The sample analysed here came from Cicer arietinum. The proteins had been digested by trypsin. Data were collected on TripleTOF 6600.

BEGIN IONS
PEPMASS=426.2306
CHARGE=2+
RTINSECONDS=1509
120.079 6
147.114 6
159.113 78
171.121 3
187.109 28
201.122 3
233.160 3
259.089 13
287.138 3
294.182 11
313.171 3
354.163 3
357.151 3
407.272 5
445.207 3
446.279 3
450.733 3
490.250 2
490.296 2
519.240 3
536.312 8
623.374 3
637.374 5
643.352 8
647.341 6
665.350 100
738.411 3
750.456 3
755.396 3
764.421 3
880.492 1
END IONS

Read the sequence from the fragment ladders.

In neutral form, the 2+ precursor at m/z 426.2306 has a mass of 850.447 Da.

Reading the y ions from the C-terminus, with water plus a proton (19.018) as the start:
y1 147.114: +128.096 = K
y2 294.182: +147.068 = F
y3 407.272: +113.090 = L/I
y4 536.312: +129.040 = E
y5 665.350: +129.038 = E
y6 764.421: +99.071 = V
MH+ exceeds the last y ion by 87.03, corresponding to S

Matched peptide: SVEEIFK. Calculated mass: 850.444 Da. The steps do not tell L from I, so the letters chosen there are not shown by the ladders.

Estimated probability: 0.99
Fragment annotation:
immonium F	120.079
y(1)	147.114
a(2)	159.113
b(2)	187.109
y(2)	294.182
y(3)	407.272
y(4)	536.312
y(5)-H2O	647.341
y(5)	665.350
y(6)	764.421